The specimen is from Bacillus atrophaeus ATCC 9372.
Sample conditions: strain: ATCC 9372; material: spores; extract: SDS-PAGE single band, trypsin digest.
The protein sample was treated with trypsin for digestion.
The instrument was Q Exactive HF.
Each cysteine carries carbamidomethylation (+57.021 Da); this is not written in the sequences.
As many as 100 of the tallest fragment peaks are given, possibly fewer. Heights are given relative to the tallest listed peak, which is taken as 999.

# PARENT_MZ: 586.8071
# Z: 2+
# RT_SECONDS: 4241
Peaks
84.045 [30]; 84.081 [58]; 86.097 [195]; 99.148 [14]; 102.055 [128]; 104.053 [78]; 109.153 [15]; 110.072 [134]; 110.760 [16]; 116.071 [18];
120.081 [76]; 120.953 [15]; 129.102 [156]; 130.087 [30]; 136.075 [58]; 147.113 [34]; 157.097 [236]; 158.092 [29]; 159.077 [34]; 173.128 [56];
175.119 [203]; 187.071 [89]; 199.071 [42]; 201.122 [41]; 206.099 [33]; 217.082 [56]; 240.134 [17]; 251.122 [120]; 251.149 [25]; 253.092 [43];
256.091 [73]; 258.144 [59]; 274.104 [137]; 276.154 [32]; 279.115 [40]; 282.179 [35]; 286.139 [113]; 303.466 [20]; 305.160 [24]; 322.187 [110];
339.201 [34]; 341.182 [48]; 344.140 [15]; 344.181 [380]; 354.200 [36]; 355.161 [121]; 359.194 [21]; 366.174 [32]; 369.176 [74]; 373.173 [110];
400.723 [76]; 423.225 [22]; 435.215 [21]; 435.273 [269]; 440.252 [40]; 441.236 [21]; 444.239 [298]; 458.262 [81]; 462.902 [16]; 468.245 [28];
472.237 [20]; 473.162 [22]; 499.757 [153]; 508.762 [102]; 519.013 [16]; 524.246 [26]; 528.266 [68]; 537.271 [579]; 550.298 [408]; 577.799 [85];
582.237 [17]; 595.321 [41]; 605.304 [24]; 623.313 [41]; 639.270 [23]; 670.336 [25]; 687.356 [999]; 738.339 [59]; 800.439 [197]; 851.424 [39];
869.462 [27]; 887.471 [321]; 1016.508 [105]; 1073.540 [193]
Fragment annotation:
y1 +R: 175.119
y2 +F: 322.187
y3 +I: 435.273
y4 +D: 550.298
y5 +H: 687.356
y5^2+: 344.181
y6 +I: 800.439
y6^2+: 400.723
y7 +S: 887.471
y7^2+: 444.239
y8 +E: 1016.508
y8^2+: 508.762
y9 +G: 1073.540
y9^2+: 537.271
b2 +VG: 157.097
b3 +E: 286.139
b4 +S: 373.173
b6 +IH: 623.313
b7 +D: 738.339
b8 +I: 851.424
y1-NH3: 158.092
y2-NH3: 305.160
y5-NH3: 670.336
y7-H2O: 869.462
y9-H2O^2+: 528.266
b4-H2O: 355.161
b5-H2O: 468.245
b6-H2O: 605.304
a2: 129.102
a3: 258.144
a6: 595.321
parent-H2O^2+: 577.799
internal GE-CO: 159.077
internal SI-CO: 173.128
internal GE: 187.071
internal ES-H2O: 199.071
internal SI: 201.122
internal ES: 217.082
internal IH: 251.149
internal HD: 253.092
internal GES-H2O: 256.091
internal GES: 274.104
internal IHD: 366.174
imm(E-H2O): 84.045
imm(L/I): 86.097
imm(E): 102.055
imm(H): 110.072
imm(F): 120.081
Proposed sequence: VGESIHDIFR
Reliability: 99%
Other candidates: nothing close
Modified residues: none
Formula: C52H81N15O16
Precursor error: +0.9 ppm
Share of listed intensity explained: 83%
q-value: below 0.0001
From protein: Ribonuclease J (rnj, A0ABM5LVU7)
Position in protein: 211-220
Organism: Bacillus atrophaeus
Neutral mass: 1171.600 Da